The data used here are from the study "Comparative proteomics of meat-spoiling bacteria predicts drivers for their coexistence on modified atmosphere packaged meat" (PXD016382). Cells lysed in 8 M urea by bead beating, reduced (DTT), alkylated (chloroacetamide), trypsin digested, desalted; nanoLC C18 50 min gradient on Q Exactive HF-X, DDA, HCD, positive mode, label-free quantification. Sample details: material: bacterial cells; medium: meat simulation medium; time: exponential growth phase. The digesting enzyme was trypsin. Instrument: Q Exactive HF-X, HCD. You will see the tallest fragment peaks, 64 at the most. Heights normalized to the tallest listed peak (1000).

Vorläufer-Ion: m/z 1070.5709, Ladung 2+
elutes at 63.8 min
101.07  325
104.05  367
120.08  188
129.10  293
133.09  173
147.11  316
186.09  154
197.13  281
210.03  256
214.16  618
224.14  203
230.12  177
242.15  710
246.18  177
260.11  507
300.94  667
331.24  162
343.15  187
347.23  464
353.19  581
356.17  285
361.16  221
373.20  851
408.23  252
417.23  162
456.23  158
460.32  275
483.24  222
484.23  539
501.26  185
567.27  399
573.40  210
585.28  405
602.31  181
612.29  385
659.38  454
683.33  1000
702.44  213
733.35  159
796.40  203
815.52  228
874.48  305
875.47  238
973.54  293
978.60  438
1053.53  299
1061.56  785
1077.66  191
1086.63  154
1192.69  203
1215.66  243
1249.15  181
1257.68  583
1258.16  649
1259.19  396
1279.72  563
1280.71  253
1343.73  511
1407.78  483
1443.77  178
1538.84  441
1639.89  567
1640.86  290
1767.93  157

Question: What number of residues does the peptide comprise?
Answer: Residues: 18.

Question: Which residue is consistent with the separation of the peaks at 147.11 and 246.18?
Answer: The step is 99.07; valine (V) has residue mass 99.07 and matches it.

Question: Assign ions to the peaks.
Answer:
147.11 y1 +K
246.18 y2 +V
347.23 y3 +T
460.32 y4 +L
573.40 y5 +L
702.44 y6 +E
815.52 y7 +L
978.60 y8 +Y
1077.66 y9 +V
1192.69 y10 +D
1279.72 y11 +S
1407.78 y12 +Q
1538.84 y13 +M
1639.89 y14 +T
1767.93 y15 +Q
242.15 b2 +QL
373.20 b3 +M
501.26 b4 +Q
602.31 b5 +T
733.35 b6 +M
129.10 y1-H2O
875.47 y15-H2O++
224.14 b2-H2O
356.17 b3-NH3
483.24 b4-H2O
484.23 b4-NH3
585.28 b5-NH3
101.07 a1
214.16 a2
1061.56 precursor-H2O++
230.12 internal QT
260.11 internal MQ
343.15 internal MQT-H2O
361.16 internal MQT
104.05 immonium M

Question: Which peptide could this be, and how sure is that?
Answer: QLMQTMQSDVYLELLTVK
Reliability: confident
Alternative assignments: nothing close

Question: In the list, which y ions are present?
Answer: y1, y2, y3, y4, y5, y6, y7, y8, y9, y10, y11, y12, y13, y14 and y15.

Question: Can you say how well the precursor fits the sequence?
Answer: With a calculated m/z of 1070.5551, the error comes to +14.8 ppm.